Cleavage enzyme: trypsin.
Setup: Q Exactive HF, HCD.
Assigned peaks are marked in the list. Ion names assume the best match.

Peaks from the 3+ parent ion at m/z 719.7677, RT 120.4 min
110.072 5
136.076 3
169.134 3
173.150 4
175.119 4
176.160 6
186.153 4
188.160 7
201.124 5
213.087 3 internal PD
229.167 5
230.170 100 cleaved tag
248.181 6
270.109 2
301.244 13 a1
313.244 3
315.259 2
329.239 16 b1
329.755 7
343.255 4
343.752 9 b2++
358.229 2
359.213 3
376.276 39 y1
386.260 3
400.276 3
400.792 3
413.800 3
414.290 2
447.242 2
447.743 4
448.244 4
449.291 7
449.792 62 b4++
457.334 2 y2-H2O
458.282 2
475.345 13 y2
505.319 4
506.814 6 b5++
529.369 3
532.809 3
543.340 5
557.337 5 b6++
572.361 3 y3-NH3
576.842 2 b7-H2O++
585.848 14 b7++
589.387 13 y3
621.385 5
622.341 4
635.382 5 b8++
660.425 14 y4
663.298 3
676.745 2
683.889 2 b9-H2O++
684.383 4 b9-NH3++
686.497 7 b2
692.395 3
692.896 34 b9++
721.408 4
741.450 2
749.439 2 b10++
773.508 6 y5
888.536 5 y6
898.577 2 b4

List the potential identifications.
[TMT6plex]-VK[TMT6plex]PDNTGVDLANVK[TMT6plex]
Certainty: 99%
Lower-ranked matches: none in contention

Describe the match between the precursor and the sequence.
The theoretical m/z is 719.7664, which gives an error of +1.8 ppm.

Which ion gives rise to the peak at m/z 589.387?
It is y3 at m/z 589.387: the last 3 residues (NVK), charge 1+.

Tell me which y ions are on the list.
y1, y2, y3, y4, y5 and y6.

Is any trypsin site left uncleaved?
Missed sites: 0.